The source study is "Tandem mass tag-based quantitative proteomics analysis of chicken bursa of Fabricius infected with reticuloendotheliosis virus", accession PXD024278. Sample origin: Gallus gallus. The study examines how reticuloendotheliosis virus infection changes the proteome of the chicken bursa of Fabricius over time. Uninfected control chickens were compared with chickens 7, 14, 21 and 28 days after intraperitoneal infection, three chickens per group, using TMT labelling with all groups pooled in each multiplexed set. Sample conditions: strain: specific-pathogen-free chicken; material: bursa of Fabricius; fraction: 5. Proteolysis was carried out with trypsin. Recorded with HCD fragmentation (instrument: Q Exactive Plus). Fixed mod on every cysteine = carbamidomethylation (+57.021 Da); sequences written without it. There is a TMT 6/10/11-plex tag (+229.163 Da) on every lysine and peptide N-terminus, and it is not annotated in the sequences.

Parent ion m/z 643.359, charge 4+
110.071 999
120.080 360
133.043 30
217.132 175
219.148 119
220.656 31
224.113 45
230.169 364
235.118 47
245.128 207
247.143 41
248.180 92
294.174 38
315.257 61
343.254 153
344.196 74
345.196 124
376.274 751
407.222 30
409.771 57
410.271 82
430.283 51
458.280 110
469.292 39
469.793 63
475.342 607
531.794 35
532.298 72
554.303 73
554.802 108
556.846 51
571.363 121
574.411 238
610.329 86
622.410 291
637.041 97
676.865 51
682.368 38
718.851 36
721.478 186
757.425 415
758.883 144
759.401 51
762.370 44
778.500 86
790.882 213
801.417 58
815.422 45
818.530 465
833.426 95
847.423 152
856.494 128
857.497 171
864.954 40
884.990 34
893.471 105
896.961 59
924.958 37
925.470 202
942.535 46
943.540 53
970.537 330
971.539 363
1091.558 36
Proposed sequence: LPM[Oxidation]CDKCGSGIVGVFVK (0.99)
Calculated mass: 2569.4039 Da; Share of listed intensity explained: 38%; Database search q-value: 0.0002; Precursor neutral mass: 2569.407 Da; Residues whose order the peaks leave open: P2-K6, C7-G8
Explained peaks: y_1 = 376.274; y_2 = 475.342; whole tag = 230.169; immonium F = 120.080; y_3 = 622.410; b_10++ = 790.882; b_13++ = 925.470; y_4 = 721.478; b_1 = 343.254; b_11++ = 847.423; b_6++ = 610.329; y_5 = 778.500; a_1 = 315.257; b_12++ = 896.961; b_9++ = 762.370; b_8++ = 718.851; immonium C(cam) = 133.043
Looks chimeric with: DILADVNHPFVVK, 3+, precursor 642.38. Ions: b_2 = 458.280; b_3 = 571.363; y_3 = 574.411; b_5 = 757.425; y_5 = 818.530; b_6 = 856.494; b_7 = 970.537